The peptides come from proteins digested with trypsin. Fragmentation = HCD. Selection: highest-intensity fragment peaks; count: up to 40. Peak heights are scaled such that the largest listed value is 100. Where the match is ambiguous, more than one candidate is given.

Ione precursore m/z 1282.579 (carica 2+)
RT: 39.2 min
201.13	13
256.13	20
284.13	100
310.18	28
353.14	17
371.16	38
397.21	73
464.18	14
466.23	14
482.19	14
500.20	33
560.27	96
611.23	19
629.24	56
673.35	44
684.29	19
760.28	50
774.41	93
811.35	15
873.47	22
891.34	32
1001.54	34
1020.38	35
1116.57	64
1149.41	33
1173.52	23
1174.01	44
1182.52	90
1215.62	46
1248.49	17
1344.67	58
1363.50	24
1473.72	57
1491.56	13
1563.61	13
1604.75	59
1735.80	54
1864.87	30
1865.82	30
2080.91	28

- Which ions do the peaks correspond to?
  y2 (310.18), y3 (397.21), y4 (560.27), y5 (673.35), y6 (774.41), y7 (873.47), y8 (1001.54), y9 (1116.57), y10 (1215.62), y11 (1344.67), y12 (1473.72), y13 (1604.75), y14 (1735.80), y15 (1864.87), y17 (2080.91), y20++ (1182.52), b2 (201.13), b14 (1563.61), y20-H2O++ (1173.52), y20-NH3++ (1174.01), b5-H2O (466.23), b8-H2O (811.35), internal PGE (284.13), internal PGES (371.16), internal PGESE (500.20), internal PGESEE (629.24)

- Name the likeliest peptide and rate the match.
  SLPGESEEMMEEVDQVTLYSYK
Confidence in the match: 99%
Other candidates: none close

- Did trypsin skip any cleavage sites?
  No, none.